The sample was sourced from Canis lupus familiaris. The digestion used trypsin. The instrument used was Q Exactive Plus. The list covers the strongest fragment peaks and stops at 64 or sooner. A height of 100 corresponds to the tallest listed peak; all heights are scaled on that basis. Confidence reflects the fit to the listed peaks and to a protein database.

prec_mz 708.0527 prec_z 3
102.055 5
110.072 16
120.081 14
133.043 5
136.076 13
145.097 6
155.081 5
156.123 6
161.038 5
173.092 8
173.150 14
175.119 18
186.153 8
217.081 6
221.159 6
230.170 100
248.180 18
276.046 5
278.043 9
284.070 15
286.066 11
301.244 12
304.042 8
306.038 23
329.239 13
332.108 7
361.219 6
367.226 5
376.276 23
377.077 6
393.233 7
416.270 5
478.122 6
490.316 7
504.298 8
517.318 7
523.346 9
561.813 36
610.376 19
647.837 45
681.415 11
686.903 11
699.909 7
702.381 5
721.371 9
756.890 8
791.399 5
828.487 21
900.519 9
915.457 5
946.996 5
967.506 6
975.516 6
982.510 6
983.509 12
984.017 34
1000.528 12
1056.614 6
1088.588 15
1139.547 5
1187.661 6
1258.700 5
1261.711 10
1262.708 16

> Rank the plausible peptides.
[TMT6plex]-YK[TMT6plex]QEN[Deamidated]GDFASFK[TMT6plex] 99%

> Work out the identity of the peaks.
{"376.276": "y1", "523.346": "y2", "610.376": "y3", "681.415": "y4", "828.487": "y5", "1000.528": "y7", "393.233": "b1", "504.298": "b4++", "561.813": "b5++", "647.837": "b7++", "721.371": "b8++", "756.890": "b9++", "982.510": "y7-H2O", "983.509": "y7-NH3", "791.399": "b10-H2O++", "702.381": "prec-NH3+++", "102.055": "immonium E", "120.081": "immonium F", "136.076": "immonium Y", "230.170": "whole tag"}

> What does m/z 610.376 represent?
The ion at m/z 610.376 is y3, corresponding to the last 3 residues (SFK), charge 1+.

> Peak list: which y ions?
y1, y2, y3, y4, y5 and y7.

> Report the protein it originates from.
Histidine-rich glycoprotein (FETUB, A0A8C0NY37), residues 335 to 346 (shared; other genes: 2).

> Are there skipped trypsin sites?
missed=1; after K2.